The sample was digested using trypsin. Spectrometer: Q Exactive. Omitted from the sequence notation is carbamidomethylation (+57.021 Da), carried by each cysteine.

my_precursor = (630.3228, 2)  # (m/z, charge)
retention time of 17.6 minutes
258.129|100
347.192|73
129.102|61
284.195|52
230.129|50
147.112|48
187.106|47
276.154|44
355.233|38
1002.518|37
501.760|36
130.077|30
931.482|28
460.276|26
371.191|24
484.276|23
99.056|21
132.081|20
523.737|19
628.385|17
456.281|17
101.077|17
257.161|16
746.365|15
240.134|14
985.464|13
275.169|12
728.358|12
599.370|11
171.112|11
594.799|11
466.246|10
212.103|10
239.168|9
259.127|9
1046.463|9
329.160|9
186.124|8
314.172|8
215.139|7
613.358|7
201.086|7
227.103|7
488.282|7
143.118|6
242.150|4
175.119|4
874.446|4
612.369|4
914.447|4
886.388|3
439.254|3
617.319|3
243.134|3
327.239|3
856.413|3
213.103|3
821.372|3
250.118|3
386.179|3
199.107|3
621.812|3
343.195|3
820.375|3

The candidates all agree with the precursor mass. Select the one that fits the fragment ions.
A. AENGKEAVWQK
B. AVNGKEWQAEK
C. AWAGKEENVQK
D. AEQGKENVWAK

C, that is, AWAGKEENVQK.

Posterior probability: 99%
Annotated peaks: 147.112 y1; 275.169 y2; 488.282 y4; 617.319 y5; 746.365 y6; 874.446 y7; 931.482 y8; 466.246 y8^2; 1002.518 y9; 501.760 y9^2; 594.799 y10^2; 329.160 b3; 386.179 b4; 886.388 b8; 985.464 b9; 129.102 y1-H2O; 257.161 y2-H2O; 728.358 y6-H2O; 914.447 y8-NH3; 230.129 a2; 621.812 prec-NH3^2